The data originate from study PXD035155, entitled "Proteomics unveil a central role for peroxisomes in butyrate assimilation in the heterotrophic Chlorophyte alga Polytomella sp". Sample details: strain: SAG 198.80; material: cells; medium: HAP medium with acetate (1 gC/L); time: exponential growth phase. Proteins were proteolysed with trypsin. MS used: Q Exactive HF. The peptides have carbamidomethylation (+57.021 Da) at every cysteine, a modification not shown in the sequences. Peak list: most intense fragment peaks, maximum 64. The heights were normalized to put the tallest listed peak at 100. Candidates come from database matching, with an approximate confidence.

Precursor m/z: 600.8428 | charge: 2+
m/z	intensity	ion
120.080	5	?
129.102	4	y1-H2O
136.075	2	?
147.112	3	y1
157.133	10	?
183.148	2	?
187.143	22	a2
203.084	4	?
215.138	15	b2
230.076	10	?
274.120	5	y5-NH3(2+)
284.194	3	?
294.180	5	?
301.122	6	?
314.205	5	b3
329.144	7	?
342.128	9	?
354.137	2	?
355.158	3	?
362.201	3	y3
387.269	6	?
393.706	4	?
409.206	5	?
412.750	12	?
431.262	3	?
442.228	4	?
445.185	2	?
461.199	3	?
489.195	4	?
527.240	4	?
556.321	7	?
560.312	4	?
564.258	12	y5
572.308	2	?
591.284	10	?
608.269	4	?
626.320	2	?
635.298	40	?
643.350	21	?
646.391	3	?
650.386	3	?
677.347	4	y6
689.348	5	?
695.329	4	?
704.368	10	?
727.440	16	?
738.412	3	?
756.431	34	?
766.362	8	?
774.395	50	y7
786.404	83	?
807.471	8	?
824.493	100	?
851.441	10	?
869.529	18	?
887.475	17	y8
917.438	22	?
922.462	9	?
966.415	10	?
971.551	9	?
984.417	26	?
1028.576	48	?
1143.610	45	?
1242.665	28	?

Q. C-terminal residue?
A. Lysine, i.e. K.

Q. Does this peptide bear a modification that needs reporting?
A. The answer is no.

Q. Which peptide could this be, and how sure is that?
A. TLVLPISDNTK, very strong

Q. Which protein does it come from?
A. Mitogen-activated protein kinase (PPAR00522_LOCUS16724, A0A7S0VD35, Polytomella parva), residues 319 to 329.

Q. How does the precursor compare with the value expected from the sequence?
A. We calculate m/z 600.8454, so the error is -4.2 ppm.

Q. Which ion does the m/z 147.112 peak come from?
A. At m/z 147.112 the ion is y1, which denotes the last residue (K), charge 1+.